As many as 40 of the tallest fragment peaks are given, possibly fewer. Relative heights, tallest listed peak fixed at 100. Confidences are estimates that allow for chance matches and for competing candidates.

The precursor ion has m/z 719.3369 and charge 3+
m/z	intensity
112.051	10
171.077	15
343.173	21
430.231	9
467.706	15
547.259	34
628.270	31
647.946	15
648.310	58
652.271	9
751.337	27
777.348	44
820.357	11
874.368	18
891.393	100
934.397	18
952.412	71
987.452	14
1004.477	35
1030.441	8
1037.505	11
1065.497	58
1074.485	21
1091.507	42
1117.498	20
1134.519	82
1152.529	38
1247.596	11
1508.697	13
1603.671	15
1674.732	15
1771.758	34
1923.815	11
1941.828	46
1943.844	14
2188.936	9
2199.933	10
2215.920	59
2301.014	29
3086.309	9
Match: N[+0.9840]GVHNEVSNLSLNETSNGNR
Chance of being right: 0.80
Lower-ranked matches: NGVHN[+0.9840]EVSNLSLNETSNGNR (0.05)
Positional isomers that this scan does not fully resolve.
Protein: pyridoxal 5'-phosphate synthase (glutamine hydrolyzing) (A0A913XTY1)
Assignments for the first candidate:
112.051	10	unknown
171.077	15	unknown
343.173	21	unknown
430.231	9	unknown
467.706	15	b9-H2O^2
547.259	34	y5
628.270	31	unknown
647.946	15	unknown
648.310	58	y6
652.271	9	b6
751.337	27	b7
777.348	44	y7
820.357	11	b8-H2O
874.368	18	y8-NH3
891.393	100	y8
934.397	18	b9-H2O
952.412	71	b9
987.452	14	y9-NH3
1004.477	35	y9
1030.441	8	unknown
1037.505	11	a10
1065.497	58	b10
1074.485	21	y10-NH3
1091.507	42	y10
1117.498	20	unknown
1134.519	82	b11-H2O
1152.529	38	b11
1247.596	11	b12-H2O
1508.697	13	b14
1603.671	15	unknown
1674.732	15	unknown
1771.758	34	unknown
1923.815	11	unknown
1941.828	46	unknown
1943.844	14	unknown
2188.936	9	unknown
2199.933	10	unknown
2215.920	59	unknown
2301.014	29	unknown
3086.309	9	unknown

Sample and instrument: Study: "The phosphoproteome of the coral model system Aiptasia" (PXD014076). Material from Exaiptasia diaphana was analysed. Conditions of this sample: material: whole anemones; extract: TiO2 phosphopeptide enrichment after high pH fractionation. The digest was prepared with trypsin. Where isotope peaks gave a fragment's charge, it was converted to its singly charged m/z.